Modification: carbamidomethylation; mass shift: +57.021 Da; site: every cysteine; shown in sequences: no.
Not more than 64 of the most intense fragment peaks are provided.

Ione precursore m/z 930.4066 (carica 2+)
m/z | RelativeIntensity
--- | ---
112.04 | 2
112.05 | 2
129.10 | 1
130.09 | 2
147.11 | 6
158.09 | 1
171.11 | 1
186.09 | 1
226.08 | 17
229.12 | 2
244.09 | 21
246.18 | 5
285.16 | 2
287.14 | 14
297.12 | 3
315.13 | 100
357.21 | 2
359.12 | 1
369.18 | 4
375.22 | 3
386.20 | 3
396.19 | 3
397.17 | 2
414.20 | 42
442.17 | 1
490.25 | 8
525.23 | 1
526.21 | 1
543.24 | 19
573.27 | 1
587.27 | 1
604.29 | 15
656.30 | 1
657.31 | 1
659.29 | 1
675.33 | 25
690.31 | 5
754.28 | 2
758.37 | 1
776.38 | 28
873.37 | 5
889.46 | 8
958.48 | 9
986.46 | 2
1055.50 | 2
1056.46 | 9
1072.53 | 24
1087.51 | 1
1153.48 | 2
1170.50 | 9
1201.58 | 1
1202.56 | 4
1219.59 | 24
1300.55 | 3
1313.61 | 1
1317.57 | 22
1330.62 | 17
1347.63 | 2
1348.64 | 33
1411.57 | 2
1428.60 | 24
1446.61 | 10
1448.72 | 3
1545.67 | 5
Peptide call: [+42.0106]-SNAVEFNS[+79.9663]LTANDEVK
Probability: 99%
Chemical formula: C75H119N20O33P
Mass error: +0.0 ppm
Share of listed intensity explained: 92%
Taxon: Exaiptasia diaphana
Labelled peaks: 129.10: y1-H2O, 130.09: y1-NH3, 147.11: y1, 158.09: internal-NA-CO, 171.11: internal-AV, 186.09: internal-NA, 226.08: b2-H2O, 229.12: internal-VE, 244.09: b2, 246.18: y2, 285.16: internal-NAV, 287.14: a3, 297.12: b3-H2O, 315.13: b3, 357.21: y3-H2O, 359.12: internal-NDE, 375.22: y3, 386.20: a4, 396.19: b4-H2O, 397.17: b4-NH3, 414.20: b4, 490.25: y4, 525.23: b5-H2O, 526.21: b5-NH3, 543.24: b5, 587.27: y5-NH3, 604.29: y5, 659.29: y11++, 675.33: y6, 690.31: b6, 758.37: y7-H2O, 776.38: y7, 873.37: b8-H3PO4, 889.46: y8, 958.48: y9-H3PO4, 986.46: b9-H3PO4, 1056.46: y9, 1072.53: y10-H3PO4, 1087.51: b10-H3PO4, 1153.48: y10-NH3, 1170.50: y10, 1219.59: y11-H3PO4, 1300.55: y11-NH3, 1317.57: y11, 1348.64: y12-H3PO4, 1428.60: y12-H2O, 1446.61: y12, 1545.67: y13

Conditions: Sampled organism(s): Exaiptasia diaphana. The sample: material: whole anemones; extract: TiO2 phosphopeptide enrichment after high pH fractionation. Peptides were produced with trypsin as the protease. Fragment peaks have been charge-reduced to 1+ wherever their charge could be determined.